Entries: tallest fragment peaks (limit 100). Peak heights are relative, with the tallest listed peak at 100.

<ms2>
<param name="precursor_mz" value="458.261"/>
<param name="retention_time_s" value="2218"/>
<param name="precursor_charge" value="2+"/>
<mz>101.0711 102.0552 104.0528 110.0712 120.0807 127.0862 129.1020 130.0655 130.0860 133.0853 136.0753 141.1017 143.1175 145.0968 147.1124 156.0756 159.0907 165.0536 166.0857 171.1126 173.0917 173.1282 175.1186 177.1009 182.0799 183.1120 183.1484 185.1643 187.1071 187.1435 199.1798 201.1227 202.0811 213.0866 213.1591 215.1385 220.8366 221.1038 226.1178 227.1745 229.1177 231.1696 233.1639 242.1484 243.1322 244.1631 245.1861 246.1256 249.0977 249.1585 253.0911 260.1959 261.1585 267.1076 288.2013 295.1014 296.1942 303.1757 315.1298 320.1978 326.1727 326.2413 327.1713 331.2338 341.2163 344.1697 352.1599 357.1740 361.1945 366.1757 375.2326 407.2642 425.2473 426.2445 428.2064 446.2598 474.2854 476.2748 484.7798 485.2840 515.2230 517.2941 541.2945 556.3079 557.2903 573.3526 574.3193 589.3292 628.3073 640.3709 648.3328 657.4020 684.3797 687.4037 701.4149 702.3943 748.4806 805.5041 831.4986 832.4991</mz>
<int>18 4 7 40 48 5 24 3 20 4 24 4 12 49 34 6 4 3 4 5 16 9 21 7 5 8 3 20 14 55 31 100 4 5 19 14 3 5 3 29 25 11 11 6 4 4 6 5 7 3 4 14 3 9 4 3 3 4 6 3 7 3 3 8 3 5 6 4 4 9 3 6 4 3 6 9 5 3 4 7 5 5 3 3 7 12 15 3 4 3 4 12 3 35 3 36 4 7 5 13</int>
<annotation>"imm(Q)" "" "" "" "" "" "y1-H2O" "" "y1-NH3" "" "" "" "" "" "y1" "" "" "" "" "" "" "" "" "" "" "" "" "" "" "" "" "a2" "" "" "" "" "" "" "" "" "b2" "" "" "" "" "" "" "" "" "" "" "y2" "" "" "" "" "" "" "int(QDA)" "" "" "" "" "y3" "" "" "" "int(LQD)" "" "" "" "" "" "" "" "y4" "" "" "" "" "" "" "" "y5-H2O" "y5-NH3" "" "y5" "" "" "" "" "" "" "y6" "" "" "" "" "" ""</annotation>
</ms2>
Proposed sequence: DLLQDALK (0.99)
PTMs: none; Calculated mass: 914.5073 Da; Matched intensity: 29%; Cleavages seen: 6 of 7; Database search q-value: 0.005

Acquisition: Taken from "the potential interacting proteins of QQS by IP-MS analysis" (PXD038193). The sample was prepared from Arabidopsis thaliana. The sample: material: anthers; time: flower stage 12-15; genotype: wild type; extract: anti-FLAG immunoprecipitation. Protein cleavage by trypsin. Fragment spectra were generated by HCD and measured on LTQ.